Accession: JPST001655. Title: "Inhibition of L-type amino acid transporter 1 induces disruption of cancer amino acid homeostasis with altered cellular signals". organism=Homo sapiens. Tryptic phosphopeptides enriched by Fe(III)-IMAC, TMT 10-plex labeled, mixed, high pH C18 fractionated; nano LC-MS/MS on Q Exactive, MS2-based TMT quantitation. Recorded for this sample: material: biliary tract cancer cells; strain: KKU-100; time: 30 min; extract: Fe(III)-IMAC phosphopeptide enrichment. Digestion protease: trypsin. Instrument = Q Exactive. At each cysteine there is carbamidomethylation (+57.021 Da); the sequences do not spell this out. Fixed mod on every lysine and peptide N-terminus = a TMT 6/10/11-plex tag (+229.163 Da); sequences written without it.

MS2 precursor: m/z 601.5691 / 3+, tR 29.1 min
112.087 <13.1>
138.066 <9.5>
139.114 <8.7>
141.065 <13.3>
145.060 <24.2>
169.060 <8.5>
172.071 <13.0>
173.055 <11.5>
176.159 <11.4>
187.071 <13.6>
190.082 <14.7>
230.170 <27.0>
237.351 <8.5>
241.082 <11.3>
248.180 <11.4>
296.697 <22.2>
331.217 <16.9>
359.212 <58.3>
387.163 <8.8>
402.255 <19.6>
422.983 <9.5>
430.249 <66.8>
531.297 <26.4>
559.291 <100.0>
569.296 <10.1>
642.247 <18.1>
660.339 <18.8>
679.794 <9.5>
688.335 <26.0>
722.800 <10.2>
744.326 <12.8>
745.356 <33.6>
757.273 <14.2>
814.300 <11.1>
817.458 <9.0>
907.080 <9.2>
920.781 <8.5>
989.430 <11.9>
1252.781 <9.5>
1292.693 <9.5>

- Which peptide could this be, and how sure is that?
  EAEEGEDDRDS(+79.97)ANG [confident, 99%]

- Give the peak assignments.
  y2 = 190.08, b1 = 359.21, b2 = 430.25, b3 = 559.29, b4 = 688.34, b5 = 745.36, b7 = 989.43, y2-H2O = 172.07, y2-NH3 = 173.06, b11-H3PO4++ = 722.80, a1 = 331.22, a2 = 402.26, a3 = 531.30, a4 = 660.34, internal EG-H2O = 169.06, internal EG = 187.07, internal DDR = 387.16, immonium R-NH3 = 112.09, cleaved tag = 230.17

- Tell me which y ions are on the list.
  y2.

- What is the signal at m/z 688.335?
  m/z: 688.335 | Ion: b4 | Description: the first 4 residues (EAEE), charge 1+

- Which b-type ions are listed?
  b1, b2, b3, b4, b5 and b7.

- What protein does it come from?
  Heterogeneous nuclear ribonucleoproteins C1/C2 (HNRNPC, P07910), residues 289 to 302.